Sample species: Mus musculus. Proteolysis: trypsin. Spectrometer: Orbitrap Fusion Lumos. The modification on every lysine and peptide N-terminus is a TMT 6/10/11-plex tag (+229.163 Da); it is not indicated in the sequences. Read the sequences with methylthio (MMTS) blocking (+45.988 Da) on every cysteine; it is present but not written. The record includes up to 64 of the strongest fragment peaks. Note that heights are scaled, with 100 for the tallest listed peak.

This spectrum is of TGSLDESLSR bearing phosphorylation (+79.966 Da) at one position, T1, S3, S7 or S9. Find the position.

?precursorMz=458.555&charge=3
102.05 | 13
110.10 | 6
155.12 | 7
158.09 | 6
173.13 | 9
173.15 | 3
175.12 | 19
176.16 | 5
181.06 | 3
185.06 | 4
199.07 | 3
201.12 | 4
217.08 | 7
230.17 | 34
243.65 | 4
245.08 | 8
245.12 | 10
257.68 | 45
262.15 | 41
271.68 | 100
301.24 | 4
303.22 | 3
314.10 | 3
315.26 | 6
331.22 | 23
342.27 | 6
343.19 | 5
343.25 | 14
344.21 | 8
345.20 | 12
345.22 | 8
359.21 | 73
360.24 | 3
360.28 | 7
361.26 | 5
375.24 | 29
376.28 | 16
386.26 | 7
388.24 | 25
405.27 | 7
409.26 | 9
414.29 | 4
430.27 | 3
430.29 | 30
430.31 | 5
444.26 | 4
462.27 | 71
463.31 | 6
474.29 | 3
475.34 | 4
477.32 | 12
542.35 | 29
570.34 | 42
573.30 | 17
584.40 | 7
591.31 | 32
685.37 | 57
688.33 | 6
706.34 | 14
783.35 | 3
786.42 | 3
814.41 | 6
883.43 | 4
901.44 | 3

Evidence: b1 at 331.22 and b2 at 388.24. Fits S3. Does not fit T1. S3 fits y4 at 462.27, y5 at 591.31 and y6 at 706.34; the alternative, S7, fails to. For y2 at 262.15, y4 at 462.27 and y5 at 591.31, S3 gives a match and placement on S9 gives none. With the modification at S3, the peptide reads TGS(ph)LDESLSR.

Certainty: 99%
Labelled peaks: y1 = 175.12, y2 = 262.15, y3 = 375.24, y4 = 462.27, y5 = 591.31, y6 = 706.34, b1 = 331.22, b2 = 388.24, b5 = 783.35, y1-NH3 = 158.09, y2-NH3 = 245.12, y4-H2O = 444.26, y5-H2O = 573.30, y6-H2O = 688.33, b4-H3PO4 = 570.34, b5-H3PO4 = 685.37, b6-H3PO4 = 814.41, b7-H3PO4 = 901.44, a1 = 303.22, a2 = 360.24, internal SL-CO = 173.13, internal ES-H2O = 199.07, internal SL = 201.12, internal ES = 217.08, internal DE = 245.08, E immonium = 102.05, whole tag = 230.17